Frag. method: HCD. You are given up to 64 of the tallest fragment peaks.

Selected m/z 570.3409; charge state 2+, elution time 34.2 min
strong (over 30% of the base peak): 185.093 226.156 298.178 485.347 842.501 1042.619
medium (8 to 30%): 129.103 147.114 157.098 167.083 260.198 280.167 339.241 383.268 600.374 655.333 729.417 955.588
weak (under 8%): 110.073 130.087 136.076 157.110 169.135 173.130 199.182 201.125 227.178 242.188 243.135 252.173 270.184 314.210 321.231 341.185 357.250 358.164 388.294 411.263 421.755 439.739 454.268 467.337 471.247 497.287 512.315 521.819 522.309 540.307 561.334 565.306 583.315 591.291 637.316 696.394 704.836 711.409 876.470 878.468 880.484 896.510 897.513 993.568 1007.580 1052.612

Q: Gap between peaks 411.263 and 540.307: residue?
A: Difference 129.044, in line with glutamate (E) (residue mass 129.043).

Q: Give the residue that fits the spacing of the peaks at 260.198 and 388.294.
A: The two peaks differ by 128.096; this matches lysine (K), residue mass 128.095.

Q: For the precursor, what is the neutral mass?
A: 1138.667 Da = 2 × (m/z − 1.00728).

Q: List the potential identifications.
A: PSLLEDPKIK
How sure: confident, 99%

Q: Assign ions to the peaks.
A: 129.10 is y1-18, 130.09 is y1-17, 147.11 is y1, 157.10 is a2, 167.08 is b2-18, 173.13 is internal SL-28, 185.09 is b2, 199.18 is internal LL-28, 201.13 is internal SL, 226.16 is internal PK, 227.18 is internal LL, 242.19 is y2-18, 243.14 is internal LE, 260.20 is y2, 270.18 is a3, 280.17 is b3-18, 298.18 is b3, 314.21 is internal SLL, 339.24 is internal PKI, 341.19 is internal DPK, 358.16 is internal LED, 383.27 is a4, 388.29 is y3, 411.26 is b4, 421.76 is y7^2, 454.27 is internal DPKI, 467.34 is y4-18, 471.25 is internal LLED, 485.35 is y4, 497.29 is b9^2, 512.32 is a5, 521.82 is y9^2, 540.31 is b5, 561.33 is precursor-18^2, 600.37 is y5, 655.33 is b6, 711.41 is y6-18, 729.42 is y6, 842.50 is y7, 880.48 is b8, 955.59 is y8, 993.57 is b9, 1042.62 is y9

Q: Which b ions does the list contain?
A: b2, b3, b4, b5, b6, b8 and b9.

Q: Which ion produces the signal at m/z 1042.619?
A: m/z: 1042.619 | Ion: y9 | Description: the last 9 residues (SLLEDPKIK), charge 1+